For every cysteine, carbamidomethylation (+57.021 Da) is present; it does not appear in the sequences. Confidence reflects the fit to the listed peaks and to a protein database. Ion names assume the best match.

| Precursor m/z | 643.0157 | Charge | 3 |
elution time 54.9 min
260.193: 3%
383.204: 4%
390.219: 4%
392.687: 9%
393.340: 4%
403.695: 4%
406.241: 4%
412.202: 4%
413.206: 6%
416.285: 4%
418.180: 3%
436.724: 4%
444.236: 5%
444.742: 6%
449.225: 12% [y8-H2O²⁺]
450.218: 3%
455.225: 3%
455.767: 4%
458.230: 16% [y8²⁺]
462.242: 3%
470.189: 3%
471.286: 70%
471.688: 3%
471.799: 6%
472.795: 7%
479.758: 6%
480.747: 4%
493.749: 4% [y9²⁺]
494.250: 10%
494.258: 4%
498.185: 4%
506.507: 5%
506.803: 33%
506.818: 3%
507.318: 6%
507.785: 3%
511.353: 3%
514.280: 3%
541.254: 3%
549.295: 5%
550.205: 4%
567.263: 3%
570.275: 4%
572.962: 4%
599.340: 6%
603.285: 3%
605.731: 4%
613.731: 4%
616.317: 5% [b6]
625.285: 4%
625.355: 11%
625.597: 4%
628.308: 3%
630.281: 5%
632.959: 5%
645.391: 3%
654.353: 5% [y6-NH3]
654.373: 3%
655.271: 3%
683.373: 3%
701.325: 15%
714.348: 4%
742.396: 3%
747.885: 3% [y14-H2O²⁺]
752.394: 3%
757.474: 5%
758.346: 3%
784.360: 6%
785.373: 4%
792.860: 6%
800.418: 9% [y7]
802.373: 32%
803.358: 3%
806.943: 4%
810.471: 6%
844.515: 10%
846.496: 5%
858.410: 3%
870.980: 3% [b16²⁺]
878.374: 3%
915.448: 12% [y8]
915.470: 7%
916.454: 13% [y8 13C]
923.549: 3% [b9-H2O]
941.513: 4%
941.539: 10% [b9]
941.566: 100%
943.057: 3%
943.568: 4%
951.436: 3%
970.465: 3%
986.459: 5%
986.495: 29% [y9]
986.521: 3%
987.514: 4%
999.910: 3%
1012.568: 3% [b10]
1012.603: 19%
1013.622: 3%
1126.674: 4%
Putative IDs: {"GPLFSNIVLADEINRTAP": "25%"}
Neutral mass: 1926.025 Da

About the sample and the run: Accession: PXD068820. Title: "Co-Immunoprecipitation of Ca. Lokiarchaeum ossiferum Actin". Sample species: Candidatus Lokiarchaeum ossiferum. Sample details: material: formaldehyde-crosslinked cell lysate; treatment: anti-Lokiactin antibody pull-down; extract: immunoprecipitation, on-bead digest. Enzyme: trypsin. The instrument in this experiment was timsTOF HT.